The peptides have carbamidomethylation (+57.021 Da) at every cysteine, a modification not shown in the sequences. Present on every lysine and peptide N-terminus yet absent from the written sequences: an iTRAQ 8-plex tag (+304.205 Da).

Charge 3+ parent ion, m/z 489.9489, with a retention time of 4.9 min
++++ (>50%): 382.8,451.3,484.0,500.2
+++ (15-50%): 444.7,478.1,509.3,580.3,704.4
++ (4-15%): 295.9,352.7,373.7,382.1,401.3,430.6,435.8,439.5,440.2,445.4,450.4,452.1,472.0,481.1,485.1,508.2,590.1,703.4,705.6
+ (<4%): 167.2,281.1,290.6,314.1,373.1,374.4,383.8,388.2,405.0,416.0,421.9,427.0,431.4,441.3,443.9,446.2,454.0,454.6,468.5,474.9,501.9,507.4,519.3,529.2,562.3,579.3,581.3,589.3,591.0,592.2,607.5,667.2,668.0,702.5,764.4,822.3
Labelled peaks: [(352.7, "b4^2"), (373.7, "y4-18^2"), (382.8, "y4^2"), (401.3, "b5^2"), (435.8, "b6-18^2"), (440.2, "y5^2"), (444.7, "b6^2"), (451.3, "y1"), (452.1, "y1 M+1"), (484.0, "parent-18^3"), (500.2, "b7-18^2"), (509.3, "b7^2"), (519.3, "b2"), (580.3, "y2"), (581.3, "y2 M+1"), (590.1, "b3"), (591.0, "b3 M+1"), (667.2, "y3"), (704.4, "b4"), (705.6, "b4 M+1")]
Top hit: DVANPSEK
Confidence: very strong, 99%
Mods: only the fixed ones | Formula: C49[13C]14H106N16[15N]2O21 | Error: +4.0 ppm | Bond coverage: 6 of 7 | From protein: Glucan endo-1,3-beta-D-glucosidase 1 (DSE4, P53753) | Residues the ladder does not order: D1-V2

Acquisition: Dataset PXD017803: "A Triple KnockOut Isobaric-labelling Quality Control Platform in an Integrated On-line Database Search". The sample originates from Saccharomyces cerevisiae. The digesting enzyme was trypsin. Fragmentation was carried out by CID. Fragments were measured at unit resolution, so match them within 0.5 m/z.